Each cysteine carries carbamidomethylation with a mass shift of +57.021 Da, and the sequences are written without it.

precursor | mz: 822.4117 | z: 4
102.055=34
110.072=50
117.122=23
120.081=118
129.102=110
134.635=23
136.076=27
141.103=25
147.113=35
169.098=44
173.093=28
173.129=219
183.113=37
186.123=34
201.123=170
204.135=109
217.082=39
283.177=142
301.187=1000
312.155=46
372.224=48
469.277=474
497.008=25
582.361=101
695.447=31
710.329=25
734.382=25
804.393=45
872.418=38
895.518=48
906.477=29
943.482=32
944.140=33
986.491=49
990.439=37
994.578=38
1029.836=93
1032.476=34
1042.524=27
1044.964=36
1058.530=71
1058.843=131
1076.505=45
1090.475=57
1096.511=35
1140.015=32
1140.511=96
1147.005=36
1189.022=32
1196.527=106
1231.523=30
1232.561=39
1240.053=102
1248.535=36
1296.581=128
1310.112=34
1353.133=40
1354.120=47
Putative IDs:
- ISEEALRADGFGDNPFYHCLVAEILPAPGK (confidence 99%)
Molecular formula: C148H224N38O45S | Precursor mass error: +1.5 ppm | From protein: Thialysine N-epsilon-acetyltransferase (SAT2, Q96F10) | Position in protein: 36-65
Peak identities: 102.06 [immonium E]; 110.07 [immonium H]; 120.08 [immonium F]; 129.10 [y1-H2O]; 136.08 [immonium Y]; 141.10 [int. PA-CO]; 147.11 [y1]; 169.10 [int. PA]; 173.13 [a2]; 183.11 [b2-H2O]; 186.12 [y2-H2O]; 201.12 [b2]; 204.14 [y2]; 217.08 [int. SE]; 283.18 [y3-H2O]; 301.19 [y3]; 312.16 [b3-H2O]; 372.22 [y4]; 469.28 [y5]; 582.36 [y6]; 695.45 [y7]; 895.52 [y9]; 906.48 [y16++]; 943.48 [y26+++]; 986.49 [y27+++]; 994.58 [y10]; 1042.52 [b10]; 1058.53 [y29+++]; 1090.48 [b19++]; 1147.01 [b20++]; 1296.58 [b23++]; 1353.13 [b24++]

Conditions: The origin of the sample is Homo sapiens. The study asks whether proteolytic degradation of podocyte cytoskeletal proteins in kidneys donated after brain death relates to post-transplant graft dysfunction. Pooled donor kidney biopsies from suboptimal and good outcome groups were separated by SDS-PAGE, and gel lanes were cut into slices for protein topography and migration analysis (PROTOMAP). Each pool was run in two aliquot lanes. For digestion, trypsin was used. Tandem mass spectra were obtained on Q Exactive HF.